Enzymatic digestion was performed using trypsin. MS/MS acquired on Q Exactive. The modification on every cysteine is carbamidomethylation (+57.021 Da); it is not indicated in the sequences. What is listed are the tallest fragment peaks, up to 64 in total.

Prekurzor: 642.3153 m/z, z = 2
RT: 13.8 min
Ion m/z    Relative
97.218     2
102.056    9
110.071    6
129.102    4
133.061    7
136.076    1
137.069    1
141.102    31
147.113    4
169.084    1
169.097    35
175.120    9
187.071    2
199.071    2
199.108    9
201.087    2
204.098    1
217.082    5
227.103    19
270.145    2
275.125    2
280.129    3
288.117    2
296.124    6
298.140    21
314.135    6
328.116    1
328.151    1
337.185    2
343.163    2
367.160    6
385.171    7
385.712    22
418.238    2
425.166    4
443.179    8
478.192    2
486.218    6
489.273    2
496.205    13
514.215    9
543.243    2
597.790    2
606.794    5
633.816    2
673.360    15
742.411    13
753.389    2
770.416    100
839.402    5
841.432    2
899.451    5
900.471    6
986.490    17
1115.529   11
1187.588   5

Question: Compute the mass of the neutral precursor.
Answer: Using (m/z − 1.00728) × 2, the mass is 1282.616 Da.

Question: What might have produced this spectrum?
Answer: APESEPPSAATAR 0.99

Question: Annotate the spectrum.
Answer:
102.06  Imm-E
141.10  a2
169.10  b2
175.12  y1
199.07  internal-ES-H2O
199.11  internal-PE-CO
217.08  internal-ES
227.10  internal-PE
270.15  a3
280.13  b3-H2O
296.12  internal-PES-H2O
298.14  b3
314.14  internal-PES
337.19  y7++
367.16  b4-H2O
385.17  b4
385.71  y8++
418.24  y4
443.18  internal-PESE
486.22  a5
489.27  y5
496.21  b5-H2O
514.22  b5
597.79  y12-H2O++
606.79  y12++
673.36  y7
753.39  y8-NH3
770.42  y8
899.45  y9
986.49  y10
1115.53  y11

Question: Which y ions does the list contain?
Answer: y1, y4, y5, y7, y8, y9, y10, y11 and y12.

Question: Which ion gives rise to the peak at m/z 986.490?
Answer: That's y10 at m/z 986.490, in other words the last 10 residues (SEPPSAATAR), charge 1+.

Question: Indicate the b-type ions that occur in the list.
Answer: b2, b3, b4 and b5.

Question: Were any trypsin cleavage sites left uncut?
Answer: None present.